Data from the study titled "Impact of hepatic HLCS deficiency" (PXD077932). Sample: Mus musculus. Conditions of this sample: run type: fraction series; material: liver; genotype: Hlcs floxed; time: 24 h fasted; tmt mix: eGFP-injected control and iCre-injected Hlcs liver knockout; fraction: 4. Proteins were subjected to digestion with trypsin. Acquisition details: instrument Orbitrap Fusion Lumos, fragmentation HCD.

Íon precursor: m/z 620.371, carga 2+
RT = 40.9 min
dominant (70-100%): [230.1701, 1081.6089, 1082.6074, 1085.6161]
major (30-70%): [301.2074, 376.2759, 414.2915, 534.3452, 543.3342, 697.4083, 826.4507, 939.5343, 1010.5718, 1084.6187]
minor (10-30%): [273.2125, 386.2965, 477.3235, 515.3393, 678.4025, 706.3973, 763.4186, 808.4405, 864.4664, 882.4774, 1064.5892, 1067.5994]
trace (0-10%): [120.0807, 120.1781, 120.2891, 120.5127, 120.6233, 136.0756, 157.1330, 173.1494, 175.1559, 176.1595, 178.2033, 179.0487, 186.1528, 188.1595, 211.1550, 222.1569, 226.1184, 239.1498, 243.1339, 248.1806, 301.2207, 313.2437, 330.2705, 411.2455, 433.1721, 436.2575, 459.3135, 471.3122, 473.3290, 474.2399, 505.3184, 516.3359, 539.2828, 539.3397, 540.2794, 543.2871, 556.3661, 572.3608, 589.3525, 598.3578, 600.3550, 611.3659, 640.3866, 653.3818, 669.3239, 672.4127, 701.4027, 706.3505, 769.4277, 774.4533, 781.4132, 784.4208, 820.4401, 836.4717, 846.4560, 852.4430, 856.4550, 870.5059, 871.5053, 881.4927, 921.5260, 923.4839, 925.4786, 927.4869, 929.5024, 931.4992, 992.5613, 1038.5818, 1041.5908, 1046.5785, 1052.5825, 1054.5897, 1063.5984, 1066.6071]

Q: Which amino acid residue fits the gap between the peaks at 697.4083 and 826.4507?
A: Gap of 129.0424 observed, consistent with residue mass 129.0426 for glutamate (E).

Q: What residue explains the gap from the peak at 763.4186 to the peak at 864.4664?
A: gap=101.0478; residue=threonine (T); residue mass=101.0477

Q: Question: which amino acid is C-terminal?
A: K = lysine.

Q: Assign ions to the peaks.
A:
376.2759: y1
477.3235: y2
534.3452: y3
697.4083: y4
826.4507: y5
939.5343: y6
301.2074: b1
414.2915: b2
543.3342: b3
706.3973: b4
763.4186: b5
864.4664: b6
459.3135: y2-H2O
516.3359: y3-H2O
808.4405: y5-H2O
921.5260: y6-H2O
846.4560: b6-H2O
273.2125: a1
386.2965: a2
515.3393: a3
678.4025: a4
836.4717: a6
611.3659: p-H2O++
243.1339: internal LE
136.0756: imm. Y
230.1701: cleaved tag

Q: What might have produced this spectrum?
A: (+229.16)-ALEYGTK(+229.16), probability 0.99